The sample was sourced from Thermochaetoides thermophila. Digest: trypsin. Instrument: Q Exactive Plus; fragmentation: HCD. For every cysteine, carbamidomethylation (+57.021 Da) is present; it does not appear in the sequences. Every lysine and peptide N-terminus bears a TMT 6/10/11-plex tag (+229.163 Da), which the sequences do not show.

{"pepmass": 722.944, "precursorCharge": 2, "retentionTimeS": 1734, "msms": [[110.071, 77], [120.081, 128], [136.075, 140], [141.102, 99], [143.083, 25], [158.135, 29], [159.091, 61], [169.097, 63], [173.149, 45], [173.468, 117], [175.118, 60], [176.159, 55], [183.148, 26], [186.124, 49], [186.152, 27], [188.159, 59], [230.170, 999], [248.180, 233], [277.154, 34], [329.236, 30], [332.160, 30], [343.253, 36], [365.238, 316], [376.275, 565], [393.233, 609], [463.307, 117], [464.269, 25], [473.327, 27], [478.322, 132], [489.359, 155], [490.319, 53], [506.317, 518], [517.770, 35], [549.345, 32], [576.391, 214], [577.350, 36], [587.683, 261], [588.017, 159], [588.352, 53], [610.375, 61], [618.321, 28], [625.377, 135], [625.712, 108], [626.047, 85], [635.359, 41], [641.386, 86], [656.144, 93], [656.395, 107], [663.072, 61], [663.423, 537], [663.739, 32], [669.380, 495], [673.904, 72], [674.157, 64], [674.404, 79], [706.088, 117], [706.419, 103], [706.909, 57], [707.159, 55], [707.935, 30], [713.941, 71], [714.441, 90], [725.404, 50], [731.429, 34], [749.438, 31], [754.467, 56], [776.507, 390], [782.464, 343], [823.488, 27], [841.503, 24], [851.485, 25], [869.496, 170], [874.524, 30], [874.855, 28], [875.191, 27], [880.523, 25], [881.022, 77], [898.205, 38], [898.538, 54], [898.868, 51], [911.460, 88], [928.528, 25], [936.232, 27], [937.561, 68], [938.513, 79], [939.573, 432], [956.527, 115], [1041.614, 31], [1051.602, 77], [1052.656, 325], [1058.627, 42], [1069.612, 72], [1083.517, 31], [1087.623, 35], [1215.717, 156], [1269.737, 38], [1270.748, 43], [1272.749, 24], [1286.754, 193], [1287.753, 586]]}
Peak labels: y1 +K (376.275); y2 +L (489.359); y3 +S (576.391); y4 +S (663.423); y5 +L (776.507); y6 +Y (939.573); y7 +L (1052.656); b1 +Y (393.233); b2 +L (506.317); b3 +Y (669.380); b4 +L (782.464); b5 +S (869.496); b6 +S (956.527); b7 +L (1069.612); b5-H2O (851.485); b6-H2O (938.513); b7-H2O (1051.602); a1 (365.238); a2 (478.322); a3 (641.386); a4 (754.467); a5 (841.503); a6 (928.528); a7 (1041.614); precursor-H2O++ (713.941); internal-LY (277.154); Imm-Y (136.075); cleaved tag (230.170); precursor-H2O++ isotope (714.441)
Call: YLYLSSLK
Match probability: 0.99
Close rivals: -
Molecular formula: C64[13C]8H115N11[15N]2O17
Monoisotopic mass: 1443.8743 Da
Intensity explained: 58%
Bond coverage: 7 of 7
Protein: Malic enzyme-like protein (CTHT_0062150, G0SE23)
Residues: 348-355
Organism: Chaetomium thermophilum
Order not shown by the fragments: none